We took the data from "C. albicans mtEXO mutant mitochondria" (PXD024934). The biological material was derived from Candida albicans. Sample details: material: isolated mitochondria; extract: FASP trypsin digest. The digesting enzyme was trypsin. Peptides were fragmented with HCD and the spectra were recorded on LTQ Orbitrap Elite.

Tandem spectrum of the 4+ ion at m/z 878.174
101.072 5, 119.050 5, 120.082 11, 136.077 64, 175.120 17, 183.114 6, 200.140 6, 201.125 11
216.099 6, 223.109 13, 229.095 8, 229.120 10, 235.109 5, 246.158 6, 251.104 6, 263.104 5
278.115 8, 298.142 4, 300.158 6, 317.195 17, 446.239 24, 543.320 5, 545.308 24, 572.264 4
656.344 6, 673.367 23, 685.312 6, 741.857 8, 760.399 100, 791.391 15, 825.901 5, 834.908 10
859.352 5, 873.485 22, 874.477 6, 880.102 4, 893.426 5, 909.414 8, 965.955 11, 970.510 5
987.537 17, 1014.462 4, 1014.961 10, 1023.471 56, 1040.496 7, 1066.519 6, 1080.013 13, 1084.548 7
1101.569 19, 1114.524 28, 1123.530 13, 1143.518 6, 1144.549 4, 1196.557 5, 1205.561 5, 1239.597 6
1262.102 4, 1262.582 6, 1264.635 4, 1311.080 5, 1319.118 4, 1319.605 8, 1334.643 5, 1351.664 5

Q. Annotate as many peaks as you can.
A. y1+ at 175.120, y2+ at 246.158, y3+ at 317.195, y4+ at 446.239, y5+ at 545.308, y6+ at 673.367, y7+ at 760.399, y8+ at 873.485, y9+ at 987.537, y10+ at 1101.569, y11+ at 1264.635, y12+ at 1351.664, b2+ at 229.120, b9+ at 1143.518, b9++ at 572.264, b11++ at 685.312, b12++ at 741.857, b13++ at 791.391, b14++ at 834.908, b16++ at 965.955, b17++ at 1023.471, b18++ at 1080.013, b19++ at 1123.530, y6-NH3+ at 656.344, y9-NH3+ at 970.510, y10-NH3+ at 1084.548, y12-NH3+ at 1334.643, b3-H2O+ at 298.142, b14-H2O++ at 825.901, b17-H2O++ at 1014.462, b17-NH3++ at 1014.961, b19-H2O++ at 1114.524, b20-NH3++ at 1196.557, a2+ at 201.125, int(SQ) at 216.099, int(SY-CO) at 223.109, int(NN) at 229.095, int(SF) at 235.109, int(SY) at 251.104, int(FD) at 263.104, int(YN) at 278.115, int(VEA) at 300.158, imm Q at 101.072, imm F at 120.082, imm Y at 136.077

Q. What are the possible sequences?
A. LDSYENHQRPELVSFDDISYNNLSQVEAAR (almost certain, 99%)